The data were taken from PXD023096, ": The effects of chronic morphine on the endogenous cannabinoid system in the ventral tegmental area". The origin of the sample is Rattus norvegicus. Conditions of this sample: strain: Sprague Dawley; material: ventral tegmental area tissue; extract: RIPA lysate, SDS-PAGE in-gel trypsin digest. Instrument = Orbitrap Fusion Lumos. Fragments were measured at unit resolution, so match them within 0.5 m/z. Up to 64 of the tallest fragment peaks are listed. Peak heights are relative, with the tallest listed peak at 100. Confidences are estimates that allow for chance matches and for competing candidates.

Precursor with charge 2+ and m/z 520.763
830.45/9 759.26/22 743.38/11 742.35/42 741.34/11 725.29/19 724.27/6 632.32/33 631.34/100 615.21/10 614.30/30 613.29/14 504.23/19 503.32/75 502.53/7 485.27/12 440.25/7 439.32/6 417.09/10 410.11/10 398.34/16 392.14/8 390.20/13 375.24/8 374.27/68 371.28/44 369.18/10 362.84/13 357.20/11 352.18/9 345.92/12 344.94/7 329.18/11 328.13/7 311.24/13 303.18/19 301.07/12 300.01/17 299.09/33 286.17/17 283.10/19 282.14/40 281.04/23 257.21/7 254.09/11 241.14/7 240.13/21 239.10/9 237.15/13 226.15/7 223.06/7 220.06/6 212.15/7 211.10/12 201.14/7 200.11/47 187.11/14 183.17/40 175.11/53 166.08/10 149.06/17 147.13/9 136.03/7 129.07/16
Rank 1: (-nh3)-QVAQQEAQR
ID confidence: firm, 99%
Chemical formula: C42H69N15O16
Matched intensity: 52%
Order not shown by the fragments: Q1-V2
Peak annotations:
- 631.34: y5
- 503.32: y4
- 374.27: y3
- 175.11: y1
- 183.17: a2
- 282.14: b3
- 632.32: y5 13C
- 614.30: y5-17
- 759.26: y6
- 303.18: y2
- 504.23: y4 13C
- 286.17: y2-17
- 613.29: y5-18
- 485.27: y4-18
- 211.10: b2
- 254.09: a3
- 357.20: y3-17
- 741.34: y6-18
- 410.11: b4
- 615.21: y5-17 13C
- 830.45: y7
- 392.14: b4-18
- 375.24: y3 13C